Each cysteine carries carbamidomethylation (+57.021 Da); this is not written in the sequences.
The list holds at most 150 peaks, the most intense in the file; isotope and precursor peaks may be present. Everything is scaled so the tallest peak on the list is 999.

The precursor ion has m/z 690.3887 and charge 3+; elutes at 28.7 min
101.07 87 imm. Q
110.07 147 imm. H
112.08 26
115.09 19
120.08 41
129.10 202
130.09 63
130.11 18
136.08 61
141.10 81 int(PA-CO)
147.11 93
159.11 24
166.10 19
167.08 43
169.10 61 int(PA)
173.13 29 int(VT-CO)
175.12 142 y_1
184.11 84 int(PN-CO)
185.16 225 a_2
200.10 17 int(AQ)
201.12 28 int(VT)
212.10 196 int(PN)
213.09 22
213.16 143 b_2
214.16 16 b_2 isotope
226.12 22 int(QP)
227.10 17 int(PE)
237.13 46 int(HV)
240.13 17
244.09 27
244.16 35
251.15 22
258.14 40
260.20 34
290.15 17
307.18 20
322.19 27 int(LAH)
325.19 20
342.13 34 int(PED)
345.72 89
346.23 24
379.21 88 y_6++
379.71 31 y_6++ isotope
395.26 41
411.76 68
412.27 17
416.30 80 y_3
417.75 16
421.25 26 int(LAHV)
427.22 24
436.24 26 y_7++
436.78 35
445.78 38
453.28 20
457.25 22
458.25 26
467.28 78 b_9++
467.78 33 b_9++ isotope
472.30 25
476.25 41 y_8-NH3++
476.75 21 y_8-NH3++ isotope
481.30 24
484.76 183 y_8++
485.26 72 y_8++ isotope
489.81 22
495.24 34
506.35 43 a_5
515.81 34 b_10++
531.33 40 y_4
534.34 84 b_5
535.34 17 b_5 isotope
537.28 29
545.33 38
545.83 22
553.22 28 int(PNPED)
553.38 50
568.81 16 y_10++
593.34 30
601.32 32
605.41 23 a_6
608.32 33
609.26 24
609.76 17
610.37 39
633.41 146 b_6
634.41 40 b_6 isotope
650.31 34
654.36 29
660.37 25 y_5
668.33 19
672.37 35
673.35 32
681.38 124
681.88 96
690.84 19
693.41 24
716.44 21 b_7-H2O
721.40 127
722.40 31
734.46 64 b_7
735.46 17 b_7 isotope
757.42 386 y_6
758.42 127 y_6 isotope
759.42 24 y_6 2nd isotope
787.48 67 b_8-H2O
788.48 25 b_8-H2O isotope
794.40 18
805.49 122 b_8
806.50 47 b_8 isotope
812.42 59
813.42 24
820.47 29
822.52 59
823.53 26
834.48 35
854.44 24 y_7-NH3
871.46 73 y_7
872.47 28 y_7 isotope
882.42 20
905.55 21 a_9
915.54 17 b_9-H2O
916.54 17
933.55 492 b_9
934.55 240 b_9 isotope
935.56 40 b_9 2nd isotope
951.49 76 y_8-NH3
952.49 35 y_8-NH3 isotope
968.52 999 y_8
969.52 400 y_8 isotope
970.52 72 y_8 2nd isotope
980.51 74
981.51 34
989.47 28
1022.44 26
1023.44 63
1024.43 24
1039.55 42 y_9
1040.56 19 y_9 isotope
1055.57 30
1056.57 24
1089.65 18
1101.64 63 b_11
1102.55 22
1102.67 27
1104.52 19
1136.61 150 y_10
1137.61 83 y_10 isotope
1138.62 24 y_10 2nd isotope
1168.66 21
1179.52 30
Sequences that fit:
#1 VILAHVTAQPAPNPEDLKR, 0.99
Modifications: none | Chemical formula: C92H153N27O27 | Protein: Alpha-2-macroglobulin (A2M, Q7SIH1) | Organism: Bos taurus | Neutral mass: 2068.144 Da | Specificity: one end was not made by the enzyme | Order not shown by the fragments: V1-I2, L3-H5, L17-K18

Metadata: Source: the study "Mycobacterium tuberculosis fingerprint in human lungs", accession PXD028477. The study's record names Homo sapiens and Mycobacterium tuberculosis H37Rv. Sample conditions: material: exhaled breath condensate; extract: total protein, trypsin digest. Proteolysis: trypsin. The data come from Q Exactive HF-X.